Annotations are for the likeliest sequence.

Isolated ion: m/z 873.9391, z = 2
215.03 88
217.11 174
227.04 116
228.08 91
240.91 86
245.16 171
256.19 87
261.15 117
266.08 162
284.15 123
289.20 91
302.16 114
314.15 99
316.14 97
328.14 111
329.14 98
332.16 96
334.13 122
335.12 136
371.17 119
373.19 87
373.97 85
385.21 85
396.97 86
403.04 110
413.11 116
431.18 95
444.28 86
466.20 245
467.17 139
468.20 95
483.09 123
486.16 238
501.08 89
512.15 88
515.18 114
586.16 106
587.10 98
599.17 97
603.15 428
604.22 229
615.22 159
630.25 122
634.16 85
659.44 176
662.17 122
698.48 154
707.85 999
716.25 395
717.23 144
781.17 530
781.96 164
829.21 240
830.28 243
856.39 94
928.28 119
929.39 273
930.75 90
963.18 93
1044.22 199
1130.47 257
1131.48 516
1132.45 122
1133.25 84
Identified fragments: 335.12 y2 +C(cam)R | 466.20 y3 +M | 603.15 y4 +H | 716.25 y5 +L | 829.21 y6 +L | 928.28 y7 +V | 1130.47 y9 +SD | 615.22 y10^2+ +V | 781.17 y13^2+ +FPS | 334.13 b3 +SVF | 431.18 b4 +P | 586.16 y4-NH3 | 316.14 b3-H2O | 413.11 b4-H2O | 599.17 b6-H2O | 717.23 y5 M+1
First choice: SVFPSVSDVLLHMC(cam)R 99%
PTMs: carbamidomethylation on C14 | Molecular formula: C76H123N21O22S2 | Monoisotopic mass: 1745.8593 Da | Error: +2.5 ppm | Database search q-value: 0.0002 | Measured neutral mass: 1745.864 Da | Stretches of unproven order: S1-V2, S7-D8, C14-R15

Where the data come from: The sample comes from Bacillus subtilis subsp. subtilis NCIB 3610 = ATCC 6051 = DSM 10. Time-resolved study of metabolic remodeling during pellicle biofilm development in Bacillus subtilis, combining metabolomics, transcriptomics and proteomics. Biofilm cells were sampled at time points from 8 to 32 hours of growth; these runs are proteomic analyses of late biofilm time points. Enzyme: trypsin. The data were collected using HCD fragmentation. Expect fragment mass errors of up to 0.5 m/z.